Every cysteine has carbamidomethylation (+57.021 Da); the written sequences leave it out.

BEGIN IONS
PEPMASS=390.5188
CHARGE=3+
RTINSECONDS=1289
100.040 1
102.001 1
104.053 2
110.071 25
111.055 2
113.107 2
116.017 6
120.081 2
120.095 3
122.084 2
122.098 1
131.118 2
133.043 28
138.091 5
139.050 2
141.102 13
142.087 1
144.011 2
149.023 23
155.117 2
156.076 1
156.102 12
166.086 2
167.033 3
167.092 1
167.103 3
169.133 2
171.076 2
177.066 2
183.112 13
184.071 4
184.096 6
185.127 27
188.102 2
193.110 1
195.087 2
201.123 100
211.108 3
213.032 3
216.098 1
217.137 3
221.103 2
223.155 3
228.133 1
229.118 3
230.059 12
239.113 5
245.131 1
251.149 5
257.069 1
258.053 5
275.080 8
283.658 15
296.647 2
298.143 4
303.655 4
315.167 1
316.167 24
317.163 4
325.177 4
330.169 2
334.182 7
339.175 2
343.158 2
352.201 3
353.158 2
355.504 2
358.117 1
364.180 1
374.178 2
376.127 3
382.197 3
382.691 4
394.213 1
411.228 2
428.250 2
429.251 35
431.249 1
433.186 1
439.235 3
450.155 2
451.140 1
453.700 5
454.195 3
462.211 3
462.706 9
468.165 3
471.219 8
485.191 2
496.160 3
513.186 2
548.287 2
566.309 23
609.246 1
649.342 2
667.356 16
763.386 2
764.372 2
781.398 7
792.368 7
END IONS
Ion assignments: 104.053 (imm. M) | 110.071 (imm. H) | 133.043 (imm. C(cam)) | 185.127 (y1) | 188.102 (NT-CO internal) | 201.123 (a2) | 211.108 (b2-H2O) | 216.098 (NT internal) | 217.137 (LM-CO internal) | 221.103 (TH-H2O internal) | 223.155 (HL-CO internal) | 229.118 (b2) | 239.113 (TH internal) | 245.131 (LM internal) | 251.149 (HL internal) | 275.080 (CN internal) | 283.658 (y4(2+)) | 316.167 (y2) | 325.177 (y5-H2O(2+)) | 334.182 (y5(2+)) | 353.158 (NTH internal) | 358.117 (CNT-H2O internal) | 376.127 (CNT internal) | 382.197 (y6-H2O(2+)) | 382.691 (y6-NH3(2+)) | 429.251 (y3) | 462.211 (y7-H2O(2+)) | 462.706 (y7-NH3(2+)) | 471.219 (y7(2+)) | 513.186 (CNTH internal) | 566.309 (y4) | 649.342 (y5-H2O) | 667.356 (y5) | 763.386 (y6-H2O) | 764.372 (y6-NH3) | 781.398 (y6)
Potential peptides:
1. DLCNTHLMR(+10) - confident
PTMs: a heavy SILAC label on R9; Molecular formula: C40[13C]6H78N12[15N]4O15S2; Calculated mass: 1168.5357 Da; Share of listed intensity explained: 64%; Backbone bonds with an ion: 7 of 8; Species: Homo sapiens; Order not fixed by the main ion series: D1-L2

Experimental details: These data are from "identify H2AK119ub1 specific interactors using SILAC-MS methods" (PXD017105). Sampled organism(s): Homo sapiens. Sample details: strain: HEK293T; material: nuclear extract pull-down; extract: mononucleosome pull-down, in-gel digest; bait: H2AK119ub1 mononucleosome and unmodified H2A mononucleosome mixed. The digest was prepared with trypsin. Instrument: Q Exactive; fragmentation: HCD.